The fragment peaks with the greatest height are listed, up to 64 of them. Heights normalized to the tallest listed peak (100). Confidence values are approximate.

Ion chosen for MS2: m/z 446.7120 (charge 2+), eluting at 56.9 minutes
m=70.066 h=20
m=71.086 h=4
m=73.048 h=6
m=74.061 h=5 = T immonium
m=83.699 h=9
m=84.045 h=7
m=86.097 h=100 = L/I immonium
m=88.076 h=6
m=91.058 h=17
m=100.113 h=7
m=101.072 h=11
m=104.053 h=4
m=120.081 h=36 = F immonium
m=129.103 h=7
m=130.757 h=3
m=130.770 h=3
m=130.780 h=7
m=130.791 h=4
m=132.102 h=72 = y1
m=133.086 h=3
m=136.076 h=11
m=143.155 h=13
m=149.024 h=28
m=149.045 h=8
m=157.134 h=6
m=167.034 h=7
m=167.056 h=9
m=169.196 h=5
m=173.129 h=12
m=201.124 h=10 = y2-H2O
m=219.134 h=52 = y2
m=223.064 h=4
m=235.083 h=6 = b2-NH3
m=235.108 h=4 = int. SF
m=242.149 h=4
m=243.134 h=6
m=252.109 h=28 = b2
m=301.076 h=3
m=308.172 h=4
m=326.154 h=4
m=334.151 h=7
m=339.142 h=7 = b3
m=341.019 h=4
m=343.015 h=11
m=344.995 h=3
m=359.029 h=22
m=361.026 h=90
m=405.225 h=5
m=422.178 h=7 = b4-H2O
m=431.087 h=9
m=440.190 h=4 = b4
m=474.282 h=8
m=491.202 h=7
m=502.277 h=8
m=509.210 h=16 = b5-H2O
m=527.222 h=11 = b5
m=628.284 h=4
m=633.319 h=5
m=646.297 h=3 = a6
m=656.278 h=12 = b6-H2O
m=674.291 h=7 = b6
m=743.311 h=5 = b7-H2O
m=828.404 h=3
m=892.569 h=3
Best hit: NHSTSFSL
Certainty: 0.99
PTMs: none; Monoisotopic mass: 891.4086 Da; Mass error: +0.9 ppm; Explained intensity: 47%; Cleavages seen: 6 of 7; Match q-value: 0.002; Protein's organism: Homo sapiens; Order taken from the database: N1-H2

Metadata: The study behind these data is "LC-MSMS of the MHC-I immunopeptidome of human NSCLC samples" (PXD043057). The sample derives from Homo sapiens. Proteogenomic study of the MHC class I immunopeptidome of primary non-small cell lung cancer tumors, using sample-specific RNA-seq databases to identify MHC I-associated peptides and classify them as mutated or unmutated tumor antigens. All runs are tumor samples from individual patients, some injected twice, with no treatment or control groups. Conditions of this sample: material: lung tumor tissue; clinical group: non-small cell lung carcinoma; extract: MHC class I immunoprecipitation (W6/32), eluted peptides. Keep in mind that nobody digested this sample with a protease before measuring it. Instrument for these spectra: orbitrap.